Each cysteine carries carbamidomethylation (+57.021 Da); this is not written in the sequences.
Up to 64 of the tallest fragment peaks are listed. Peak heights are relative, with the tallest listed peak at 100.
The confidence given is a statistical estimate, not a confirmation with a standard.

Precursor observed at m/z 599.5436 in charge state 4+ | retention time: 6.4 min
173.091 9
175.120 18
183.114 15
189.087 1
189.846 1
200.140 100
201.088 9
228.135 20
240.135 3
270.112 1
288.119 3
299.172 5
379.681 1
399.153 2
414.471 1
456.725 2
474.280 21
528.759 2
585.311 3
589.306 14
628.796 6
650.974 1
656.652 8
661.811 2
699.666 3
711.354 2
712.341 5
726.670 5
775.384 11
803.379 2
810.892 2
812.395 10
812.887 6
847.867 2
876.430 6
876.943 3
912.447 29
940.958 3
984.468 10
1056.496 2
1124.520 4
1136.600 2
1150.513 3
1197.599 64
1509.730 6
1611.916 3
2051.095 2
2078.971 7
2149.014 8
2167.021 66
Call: NIAESEKNTQRPDHWDGNKR
Confidence: very high
Other candidates: nothing close
Modifications: none
Molecular formula: C99H155N35O35
Theoretical neutral mass: 2394.1425 Da
Precursor mass error: +1.2 ppm
Intensity explained: 59%
Bond coverage: 13 of 19
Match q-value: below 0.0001
Protein's organism: Sordaria macrospora
Stretches of unproven order: N1-I2, T9-R11, P12-D13, G17-K19
Fragment annotation: {"173.091": "AE-CO internal", "175.120": "y1", "200.140": "a2", "201.088": "AE internal", "228.135": "b2", "288.119": "AES internal", "299.172": "b3", "379.681": "y6-NH3++", "456.725": "y7++", "474.280": "y4", "589.306": "y5", "656.652": "y16+++", "699.666": "y17+++", "775.384": "y6", "803.379": "y13-H2O++", "810.892": "b14++", "812.395": "y13++", "876.430": "y14++", "912.447": "y7", "940.958": "y15++", "984.468": "y16++", "1124.520": "y9", "1509.730": "y12", "2078.971": "y17-H2O"}

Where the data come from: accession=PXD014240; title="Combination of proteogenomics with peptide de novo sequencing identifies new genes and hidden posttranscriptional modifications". The sample under study is from Sordaria macrospora. Conditions of this sample: strain: R19027 (wild type); genotype: wild type; genome: PRJNA391581; material: mycelium; time: 7 days; medium: BMM liquid medium; method: trypsin digestion, pH 8. enzyme=trypsin.